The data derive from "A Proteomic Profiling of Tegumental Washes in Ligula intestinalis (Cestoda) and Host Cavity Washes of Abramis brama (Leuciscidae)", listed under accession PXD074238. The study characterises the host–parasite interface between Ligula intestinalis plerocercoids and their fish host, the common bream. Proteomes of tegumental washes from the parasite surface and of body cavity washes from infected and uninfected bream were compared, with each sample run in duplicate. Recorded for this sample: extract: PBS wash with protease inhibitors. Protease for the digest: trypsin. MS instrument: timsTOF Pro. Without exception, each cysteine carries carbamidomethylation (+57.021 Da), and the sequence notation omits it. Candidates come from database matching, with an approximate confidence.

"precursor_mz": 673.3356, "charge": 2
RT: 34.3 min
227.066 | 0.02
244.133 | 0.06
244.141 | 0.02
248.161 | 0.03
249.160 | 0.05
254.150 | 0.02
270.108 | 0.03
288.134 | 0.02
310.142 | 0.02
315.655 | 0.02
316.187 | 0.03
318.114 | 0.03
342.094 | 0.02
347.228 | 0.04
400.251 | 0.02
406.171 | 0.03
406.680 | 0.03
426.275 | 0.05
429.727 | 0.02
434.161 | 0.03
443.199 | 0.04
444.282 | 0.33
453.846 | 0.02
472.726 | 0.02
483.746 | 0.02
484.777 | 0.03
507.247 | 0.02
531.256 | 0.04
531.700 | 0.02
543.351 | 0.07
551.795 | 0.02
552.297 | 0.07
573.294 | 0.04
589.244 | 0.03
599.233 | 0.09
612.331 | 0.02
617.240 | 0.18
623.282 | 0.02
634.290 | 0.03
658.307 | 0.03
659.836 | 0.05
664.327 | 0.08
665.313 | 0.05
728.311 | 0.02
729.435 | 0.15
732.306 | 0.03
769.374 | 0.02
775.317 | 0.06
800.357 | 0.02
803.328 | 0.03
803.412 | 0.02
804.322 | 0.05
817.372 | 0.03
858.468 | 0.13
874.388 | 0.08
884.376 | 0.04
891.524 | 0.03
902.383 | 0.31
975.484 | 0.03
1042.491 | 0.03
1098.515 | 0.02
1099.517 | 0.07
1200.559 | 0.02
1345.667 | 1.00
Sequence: [Formyl]-SEDKEWVPVTK (good, 85%)
Modified residues: formylation on the N-terminus | Error: +0.4 ppm | Share of listed intensity explained: 64% | Bond coverage: 6 of 10 | Observed mass: 1344.657 Da
Identified fragments:
- 227.066: b2-H2O
- 248.161: y2
- 342.094: b3-H2O
- 347.228: y3
- 426.275: y4-H2O
- 444.282: y4
- 484.777: y8-H2O++
- 543.351: y5
- 589.244: a5
- 599.233: b5-H2O
- 617.240: b5
- 664.327: p-H2O++
- 729.435: y6
- 803.328: b6
- 858.468: y7
- 884.376: b7-H2O
- 902.383: b7
- 1098.515: b9
- 1345.667: p